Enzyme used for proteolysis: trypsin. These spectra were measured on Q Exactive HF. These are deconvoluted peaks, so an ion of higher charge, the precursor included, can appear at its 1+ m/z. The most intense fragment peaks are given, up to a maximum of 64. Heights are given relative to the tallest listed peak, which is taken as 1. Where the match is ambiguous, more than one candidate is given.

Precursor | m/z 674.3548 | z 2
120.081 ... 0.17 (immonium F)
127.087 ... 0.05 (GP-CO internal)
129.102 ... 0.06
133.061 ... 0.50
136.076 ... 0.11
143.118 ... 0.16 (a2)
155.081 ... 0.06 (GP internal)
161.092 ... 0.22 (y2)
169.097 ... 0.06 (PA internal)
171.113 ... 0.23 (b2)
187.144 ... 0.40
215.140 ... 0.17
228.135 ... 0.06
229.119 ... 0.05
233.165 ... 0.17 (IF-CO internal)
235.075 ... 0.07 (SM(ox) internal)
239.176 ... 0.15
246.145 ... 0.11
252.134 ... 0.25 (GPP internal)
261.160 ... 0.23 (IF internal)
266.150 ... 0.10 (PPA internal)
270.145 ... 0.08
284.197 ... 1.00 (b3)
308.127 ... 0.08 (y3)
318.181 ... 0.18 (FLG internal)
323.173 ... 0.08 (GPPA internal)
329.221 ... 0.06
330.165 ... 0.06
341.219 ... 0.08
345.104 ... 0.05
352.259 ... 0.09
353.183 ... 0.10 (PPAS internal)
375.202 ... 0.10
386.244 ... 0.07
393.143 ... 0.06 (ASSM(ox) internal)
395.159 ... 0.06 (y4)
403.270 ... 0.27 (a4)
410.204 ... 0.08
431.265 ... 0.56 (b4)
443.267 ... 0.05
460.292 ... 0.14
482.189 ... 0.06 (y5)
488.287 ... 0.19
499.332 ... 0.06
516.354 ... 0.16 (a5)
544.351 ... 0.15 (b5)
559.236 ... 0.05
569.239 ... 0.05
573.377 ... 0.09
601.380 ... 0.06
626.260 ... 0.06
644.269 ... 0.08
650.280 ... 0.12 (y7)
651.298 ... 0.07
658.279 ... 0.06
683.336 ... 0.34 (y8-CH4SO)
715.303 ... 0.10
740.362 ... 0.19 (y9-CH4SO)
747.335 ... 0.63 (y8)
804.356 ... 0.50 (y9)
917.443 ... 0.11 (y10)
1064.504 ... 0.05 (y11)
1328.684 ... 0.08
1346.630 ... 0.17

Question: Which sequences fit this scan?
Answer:
1. GIIFLGPPASSM(ox)AA, near certain